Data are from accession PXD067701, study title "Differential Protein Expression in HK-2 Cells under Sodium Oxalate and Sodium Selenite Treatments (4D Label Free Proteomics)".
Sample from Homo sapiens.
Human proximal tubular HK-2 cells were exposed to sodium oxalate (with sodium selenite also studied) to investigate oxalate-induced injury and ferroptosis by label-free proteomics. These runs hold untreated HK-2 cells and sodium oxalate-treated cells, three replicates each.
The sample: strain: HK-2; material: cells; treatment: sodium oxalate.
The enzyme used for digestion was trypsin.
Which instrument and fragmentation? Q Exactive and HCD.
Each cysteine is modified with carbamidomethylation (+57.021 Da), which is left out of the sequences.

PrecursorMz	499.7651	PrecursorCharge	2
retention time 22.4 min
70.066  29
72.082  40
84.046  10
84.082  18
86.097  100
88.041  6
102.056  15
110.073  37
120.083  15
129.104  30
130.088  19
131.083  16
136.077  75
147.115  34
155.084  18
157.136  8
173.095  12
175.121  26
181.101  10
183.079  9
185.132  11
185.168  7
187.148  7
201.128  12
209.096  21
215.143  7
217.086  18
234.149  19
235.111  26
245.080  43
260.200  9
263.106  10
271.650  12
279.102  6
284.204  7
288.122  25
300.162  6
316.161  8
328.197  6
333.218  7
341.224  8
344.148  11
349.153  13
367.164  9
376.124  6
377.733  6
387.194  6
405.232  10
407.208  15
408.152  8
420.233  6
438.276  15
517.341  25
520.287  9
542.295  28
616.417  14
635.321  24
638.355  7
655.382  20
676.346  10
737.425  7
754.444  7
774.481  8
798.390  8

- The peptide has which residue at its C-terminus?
  Arginine, written R.

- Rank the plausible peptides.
  DEVLHMVR
Est. probability: 0.98
Could also be: none

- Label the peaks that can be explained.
  Imm-V 72.082, Imm-E-H2O 84.046, Imm-L/I 86.097, a1 88.041, Imm-E 102.056, Imm-H 110.073, y1 175.121, a2 217.086, b2 245.080, y4++ 271.650, y5++ 328.197, b3 344.148, y6++ 377.733, y3 405.232, y4 542.295, y5-NH3 638.355, y5 655.382, y6-NH3 737.425, y6 754.444

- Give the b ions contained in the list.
  b2 and b3.